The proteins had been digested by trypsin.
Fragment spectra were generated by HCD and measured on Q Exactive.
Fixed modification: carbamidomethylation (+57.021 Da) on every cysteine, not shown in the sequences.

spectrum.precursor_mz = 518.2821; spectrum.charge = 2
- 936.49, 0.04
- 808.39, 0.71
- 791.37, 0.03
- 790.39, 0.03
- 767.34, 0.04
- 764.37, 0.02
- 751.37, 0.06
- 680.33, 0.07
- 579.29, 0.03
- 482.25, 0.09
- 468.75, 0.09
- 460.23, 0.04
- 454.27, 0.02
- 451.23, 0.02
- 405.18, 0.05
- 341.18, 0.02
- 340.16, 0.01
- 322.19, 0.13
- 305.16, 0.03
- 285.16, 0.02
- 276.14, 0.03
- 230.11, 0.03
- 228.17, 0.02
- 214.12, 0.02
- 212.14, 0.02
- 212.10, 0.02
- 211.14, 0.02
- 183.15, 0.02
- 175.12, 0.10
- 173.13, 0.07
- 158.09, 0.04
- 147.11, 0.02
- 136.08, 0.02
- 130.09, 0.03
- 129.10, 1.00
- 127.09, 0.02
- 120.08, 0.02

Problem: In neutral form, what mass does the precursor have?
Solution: Subtract 1.00728 from the m/z and multiply the result by 2: 1034.550 Da.

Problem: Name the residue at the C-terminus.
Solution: The residue is arginine (R).

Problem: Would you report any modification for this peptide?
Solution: No modification to report.

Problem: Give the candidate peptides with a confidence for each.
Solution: VKGATQEFR
Posterior probability: 99%
Other contenders: -

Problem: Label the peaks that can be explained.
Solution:
* 175.12 = y1
* 322.19 = y2
* 451.23 = y3
* 579.29 = y4
* 680.33 = y5
* 751.37 = y6
* 808.39 = y7
* 936.49 = y8
* 468.75 = y8++
* 228.17 = b2
* 158.09 = y1-NH3
* 305.16 = y2-NH3
* 790.39 = y7-H2O
* 791.37 = y7-NH3
* 460.23 = y8-NH3++
* 211.14 = b2-NH3
* 212.10 = int. TQ-H2O
* 230.11 = int. TQ
* 120.08 = F immonium

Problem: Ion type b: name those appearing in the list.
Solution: b2.

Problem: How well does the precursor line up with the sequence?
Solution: That is an error of -1.2 ppm, since the calculated m/z is 518.2827.

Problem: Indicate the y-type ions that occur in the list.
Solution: y1, y2, y3, y4, y5, y6, y7 and y8.